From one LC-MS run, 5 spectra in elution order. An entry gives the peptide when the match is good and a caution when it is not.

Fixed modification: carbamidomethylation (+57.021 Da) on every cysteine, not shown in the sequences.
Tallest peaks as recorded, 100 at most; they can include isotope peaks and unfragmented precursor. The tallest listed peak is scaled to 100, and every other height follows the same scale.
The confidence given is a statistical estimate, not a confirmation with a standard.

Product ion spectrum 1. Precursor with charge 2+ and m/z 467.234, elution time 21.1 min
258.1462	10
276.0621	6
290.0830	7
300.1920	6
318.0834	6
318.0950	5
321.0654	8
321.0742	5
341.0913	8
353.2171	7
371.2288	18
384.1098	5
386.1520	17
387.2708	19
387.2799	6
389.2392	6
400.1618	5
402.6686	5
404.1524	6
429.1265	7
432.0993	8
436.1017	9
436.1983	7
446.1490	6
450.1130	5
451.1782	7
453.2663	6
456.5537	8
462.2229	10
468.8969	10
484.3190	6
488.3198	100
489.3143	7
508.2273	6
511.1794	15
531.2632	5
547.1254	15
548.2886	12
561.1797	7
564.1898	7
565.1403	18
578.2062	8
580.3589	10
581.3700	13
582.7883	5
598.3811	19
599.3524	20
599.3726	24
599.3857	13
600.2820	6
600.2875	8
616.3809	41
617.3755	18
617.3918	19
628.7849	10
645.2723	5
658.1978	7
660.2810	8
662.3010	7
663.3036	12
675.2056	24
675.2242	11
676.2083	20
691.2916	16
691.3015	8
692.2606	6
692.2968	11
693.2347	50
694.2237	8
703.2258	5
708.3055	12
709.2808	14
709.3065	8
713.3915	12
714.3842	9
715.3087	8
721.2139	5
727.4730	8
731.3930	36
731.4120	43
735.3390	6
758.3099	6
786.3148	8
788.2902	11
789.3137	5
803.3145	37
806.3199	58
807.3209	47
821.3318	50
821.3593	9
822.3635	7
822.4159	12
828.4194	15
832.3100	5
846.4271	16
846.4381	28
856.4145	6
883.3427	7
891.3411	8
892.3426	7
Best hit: no peptide assigned

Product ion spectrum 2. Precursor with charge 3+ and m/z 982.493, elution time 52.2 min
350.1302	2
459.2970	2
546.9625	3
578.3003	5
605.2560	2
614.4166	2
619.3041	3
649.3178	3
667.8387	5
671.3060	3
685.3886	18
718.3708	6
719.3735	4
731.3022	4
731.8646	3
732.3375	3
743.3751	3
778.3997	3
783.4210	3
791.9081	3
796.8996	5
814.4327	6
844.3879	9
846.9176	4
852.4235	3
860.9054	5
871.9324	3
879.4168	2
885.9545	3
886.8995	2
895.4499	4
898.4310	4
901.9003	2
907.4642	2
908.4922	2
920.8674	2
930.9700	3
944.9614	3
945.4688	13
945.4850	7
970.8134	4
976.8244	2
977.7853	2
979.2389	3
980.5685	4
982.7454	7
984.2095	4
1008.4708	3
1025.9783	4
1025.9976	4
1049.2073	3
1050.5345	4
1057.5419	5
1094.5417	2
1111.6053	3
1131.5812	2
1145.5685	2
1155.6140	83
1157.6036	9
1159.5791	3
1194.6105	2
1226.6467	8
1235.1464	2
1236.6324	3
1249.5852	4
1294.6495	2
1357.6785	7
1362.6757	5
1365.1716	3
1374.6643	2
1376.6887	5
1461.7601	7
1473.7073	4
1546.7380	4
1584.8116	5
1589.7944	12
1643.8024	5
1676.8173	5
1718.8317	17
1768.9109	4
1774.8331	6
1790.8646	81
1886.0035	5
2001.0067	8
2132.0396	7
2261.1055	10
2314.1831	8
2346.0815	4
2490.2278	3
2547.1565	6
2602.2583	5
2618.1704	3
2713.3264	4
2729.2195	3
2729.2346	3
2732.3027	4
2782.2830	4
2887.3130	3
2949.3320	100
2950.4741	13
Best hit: no reliable match

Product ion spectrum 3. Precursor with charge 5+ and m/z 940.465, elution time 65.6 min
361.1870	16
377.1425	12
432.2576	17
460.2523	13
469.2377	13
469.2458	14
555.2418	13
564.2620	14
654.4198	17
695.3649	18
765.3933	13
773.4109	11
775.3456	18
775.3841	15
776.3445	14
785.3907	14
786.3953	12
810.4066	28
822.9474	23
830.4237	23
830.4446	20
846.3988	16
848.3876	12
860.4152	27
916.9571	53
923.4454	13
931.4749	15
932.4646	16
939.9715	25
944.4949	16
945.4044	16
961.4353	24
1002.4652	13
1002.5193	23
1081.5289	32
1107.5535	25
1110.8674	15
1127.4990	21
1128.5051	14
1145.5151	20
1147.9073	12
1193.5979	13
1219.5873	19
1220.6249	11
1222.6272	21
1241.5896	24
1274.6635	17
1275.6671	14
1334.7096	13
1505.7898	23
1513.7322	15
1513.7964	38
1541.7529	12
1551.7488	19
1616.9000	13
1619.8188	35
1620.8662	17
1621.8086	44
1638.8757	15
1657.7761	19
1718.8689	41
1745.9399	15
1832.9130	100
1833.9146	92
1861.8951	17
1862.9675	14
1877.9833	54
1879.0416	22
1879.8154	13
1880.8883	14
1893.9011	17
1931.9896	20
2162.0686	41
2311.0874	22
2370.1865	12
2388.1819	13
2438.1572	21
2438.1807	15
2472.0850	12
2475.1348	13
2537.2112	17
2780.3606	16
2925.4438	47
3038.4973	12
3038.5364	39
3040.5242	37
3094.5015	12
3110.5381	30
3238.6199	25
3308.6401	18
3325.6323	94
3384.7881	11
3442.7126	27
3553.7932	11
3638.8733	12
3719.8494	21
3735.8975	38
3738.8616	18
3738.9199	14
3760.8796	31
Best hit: no peptide assigned

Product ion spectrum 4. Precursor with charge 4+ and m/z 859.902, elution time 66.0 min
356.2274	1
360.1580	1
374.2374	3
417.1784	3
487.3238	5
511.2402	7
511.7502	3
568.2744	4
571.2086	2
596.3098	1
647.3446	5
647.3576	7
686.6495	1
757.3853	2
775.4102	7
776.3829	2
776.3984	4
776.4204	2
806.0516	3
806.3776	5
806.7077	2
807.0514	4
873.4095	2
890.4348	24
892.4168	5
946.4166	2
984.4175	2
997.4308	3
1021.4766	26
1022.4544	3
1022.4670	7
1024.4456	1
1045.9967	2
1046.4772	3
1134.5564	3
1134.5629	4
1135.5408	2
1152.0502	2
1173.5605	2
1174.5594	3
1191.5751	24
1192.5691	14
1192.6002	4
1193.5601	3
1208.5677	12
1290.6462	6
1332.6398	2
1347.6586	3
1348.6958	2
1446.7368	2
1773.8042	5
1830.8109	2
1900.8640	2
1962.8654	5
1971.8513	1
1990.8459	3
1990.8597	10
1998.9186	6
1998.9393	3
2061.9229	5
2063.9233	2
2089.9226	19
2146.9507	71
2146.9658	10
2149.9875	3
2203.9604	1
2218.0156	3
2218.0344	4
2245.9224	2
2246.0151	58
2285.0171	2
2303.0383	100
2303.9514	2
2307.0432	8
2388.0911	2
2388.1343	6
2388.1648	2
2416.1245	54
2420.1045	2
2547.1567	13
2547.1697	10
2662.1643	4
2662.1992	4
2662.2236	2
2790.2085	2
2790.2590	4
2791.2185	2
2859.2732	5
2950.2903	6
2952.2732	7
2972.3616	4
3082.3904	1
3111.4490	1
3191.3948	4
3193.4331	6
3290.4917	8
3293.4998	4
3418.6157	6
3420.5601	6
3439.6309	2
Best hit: unknown

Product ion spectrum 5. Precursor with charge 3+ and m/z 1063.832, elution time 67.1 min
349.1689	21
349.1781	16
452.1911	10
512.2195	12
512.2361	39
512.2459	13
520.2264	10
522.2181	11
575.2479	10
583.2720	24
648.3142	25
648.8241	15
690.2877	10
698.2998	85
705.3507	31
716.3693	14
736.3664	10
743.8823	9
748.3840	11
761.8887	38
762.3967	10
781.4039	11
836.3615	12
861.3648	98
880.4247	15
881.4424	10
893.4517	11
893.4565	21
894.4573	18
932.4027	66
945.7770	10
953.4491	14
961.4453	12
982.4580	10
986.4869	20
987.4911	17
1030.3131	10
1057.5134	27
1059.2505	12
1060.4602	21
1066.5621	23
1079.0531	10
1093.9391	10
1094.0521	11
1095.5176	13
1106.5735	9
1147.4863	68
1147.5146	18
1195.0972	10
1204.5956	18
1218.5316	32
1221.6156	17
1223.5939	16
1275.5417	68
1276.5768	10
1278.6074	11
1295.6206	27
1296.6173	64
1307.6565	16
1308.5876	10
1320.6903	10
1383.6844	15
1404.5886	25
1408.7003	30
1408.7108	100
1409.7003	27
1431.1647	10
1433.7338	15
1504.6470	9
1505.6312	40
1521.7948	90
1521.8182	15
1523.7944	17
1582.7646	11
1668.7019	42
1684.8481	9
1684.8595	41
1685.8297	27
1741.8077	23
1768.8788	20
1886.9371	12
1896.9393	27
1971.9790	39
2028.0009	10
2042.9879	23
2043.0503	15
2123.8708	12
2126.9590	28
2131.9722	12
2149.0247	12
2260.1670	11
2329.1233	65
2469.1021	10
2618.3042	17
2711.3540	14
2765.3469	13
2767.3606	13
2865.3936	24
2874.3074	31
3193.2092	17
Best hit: not identified
A peptide near this m/z would explain some peaks: LTTPYGTFNTQAIIYTQGASQAYDAYDSK, charge 3, m/z 1063.51; its peaks: 349.17 [y3+], 512.24 [y4+], 583.27 [y5+], 698.30 [y6+], 861.36 [y7+], 881.44 [b8+], 932.40 [y8+], 1060.46 [y9+], 1147.49 [y10+], 1218.53 [y11+], 1275.54 [y12+], 1295.62 [b12+], 1408.71 [b13+], 1504.65 [y14+], 1521.79 [b14+], 1684.86 [b15+]

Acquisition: Derived from Chryseobacterium nematophagum. Proteolysis: trypsin. The spectra were recorded on timsTOF HT.